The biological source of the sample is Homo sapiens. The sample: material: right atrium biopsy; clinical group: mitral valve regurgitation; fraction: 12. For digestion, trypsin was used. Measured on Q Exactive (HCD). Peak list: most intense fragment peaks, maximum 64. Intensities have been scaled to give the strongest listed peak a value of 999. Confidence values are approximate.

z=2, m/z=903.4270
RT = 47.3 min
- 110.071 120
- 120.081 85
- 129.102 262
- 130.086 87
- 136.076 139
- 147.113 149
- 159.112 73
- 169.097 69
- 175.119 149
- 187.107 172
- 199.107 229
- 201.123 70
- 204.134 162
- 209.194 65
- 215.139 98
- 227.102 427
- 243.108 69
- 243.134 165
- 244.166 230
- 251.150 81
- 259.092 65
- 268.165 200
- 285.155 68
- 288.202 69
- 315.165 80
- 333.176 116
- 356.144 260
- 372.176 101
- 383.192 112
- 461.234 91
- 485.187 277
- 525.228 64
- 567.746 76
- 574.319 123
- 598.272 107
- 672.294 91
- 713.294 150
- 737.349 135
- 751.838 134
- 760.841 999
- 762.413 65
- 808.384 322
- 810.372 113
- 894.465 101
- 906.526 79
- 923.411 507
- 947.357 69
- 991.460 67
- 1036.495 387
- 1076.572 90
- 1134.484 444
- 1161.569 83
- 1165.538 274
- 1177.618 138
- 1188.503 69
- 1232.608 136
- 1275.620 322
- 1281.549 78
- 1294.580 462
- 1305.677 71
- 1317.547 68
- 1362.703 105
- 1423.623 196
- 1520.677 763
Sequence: VSVPEEELDAM(+31.99)LQEGK (confidence 0.90)
Mods: dioxidation on M11 | Molecular formula: C75H124N18O31S | Mass error: -0.3 ppm | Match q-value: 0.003 | Protein: Myosin regulatory light chain 2, atrial isoform (MYL7, Q01449) | Measured neutral mass: 1804.839 Da | Order not shown by the fragments: V1-S2
Fragment ions: 147.113: y1 +K; 204.134: y2 +G; 333.176: y3 +E; 461.234: y4 +Q; 574.319: y5 +L; 737.349: y6 +M(+31.99); 808.384: y7 +A; 923.411: y8 +D; 1036.495: y9 +L; 1165.538: y10 +E; 1294.580: y11 +E; 1423.623: y12 +E; 1520.677: y13 +P; 760.841: y13(2+); 810.372: y14(2+) +V; 187.107: b2 +VS; 129.102: y1-H2O; 130.086: y1-NH3; 315.165: y3-H2O; 751.838: y13-H2O(2+); 169.097: b2-H2O; 268.165: b3-H2O; 159.112: a2; 199.107: int PE-CO; 215.139: int EL-CO; 227.102: int PE; 243.134: int EL; 259.092: int EE; 356.144: int PEE; 372.176: int EEL; 485.187: int PEEE; 598.272: int PEEEL; 713.294: int PEEELD